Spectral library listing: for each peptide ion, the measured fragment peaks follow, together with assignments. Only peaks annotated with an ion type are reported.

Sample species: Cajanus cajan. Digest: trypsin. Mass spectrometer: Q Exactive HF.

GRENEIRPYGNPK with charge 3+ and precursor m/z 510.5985
<pre>
	mass=130.086, height=9 <y1-NH3>
	mass=147.113, height=16 <y1>
	mass=197.103, height=12 <b2-NH3>
	mass=214.130, height=6 <b2>
	mass=226.155, height=15 <y2-H2O>
	mass=244.166, height=30 <y2>
	mass=428.225, height=12 <b7(2+)>
	mass=457.214, height=6 <b4>
	mass=472.769, height=10 <y8(2+)>
	mass=558.261, height=17 <a5>
	mass=586.258, height=40 <b5>
	mass=586.794, height=28 <b10(2+)>
	mass=635.304, height=6 <b11-NH3(2+)>
	mass=643.815, height=100 <b11(2+)>
	mass=675.345, height=10 <y6>
	mass=699.342, height=8 <b6>
	mass=838.417, height=18 <b7-NH3>
</pre>
Confidence: 0.99

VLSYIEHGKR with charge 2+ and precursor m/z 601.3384
<pre>
	mass=136.076, height=11 <imm(Y)>
	mass=173.129, height=2 <int LS-CO>
	mass=175.119, height=15 <y1>
	mass=185.165, height=45 <a2>
	mass=201.124, height=2 <int LS>
	mass=213.160, height=18 <b2>
	mass=223.108, height=13 <int SY-CO>
	mass=251.103, height=10 <int SY>
	mass=282.181, height=9 <b3-H2O>
	mass=300.192, height=7 <b3>
	mass=323.183, height=2 <int HGK>
	mass=343.209, height=2 <y3-NH3>
	mass=346.176, height=5 <int LSY-H2O>
	mass=360.235, height=9 <y3>
	mass=364.187, height=5 <int LSY>
	mass=370.214, height=5 <y6(2+)>
	mass=445.245, height=2 <b4-H2O>
	mass=451.745, height=9 <y7(2+)>
	mass=480.269, height=2 <y4-NH3>
	mass=486.258, height=4 <y8-H2O(2+)>
	mass=495.262, height=23 <y8(2+)>
	mass=497.295, height=32 <y4>
	mass=551.806, height=7 <y9(2+)>
	mass=608.327, height=2 <y5-H2O>
	mass=626.338, height=33 <y5>
	mass=739.421, height=34 <y6>
	mass=842.436, height=2 <b7>
	mass=902.486, height=23 <y7>
	mass=971.508, height=2 <y8-H2O>
	mass=972.485, height=8 <y8-NH3>
	mass=989.517, height=100 <y8>
	mass=1102.604, height=9 <y9>
</pre>
Confidence: 0.99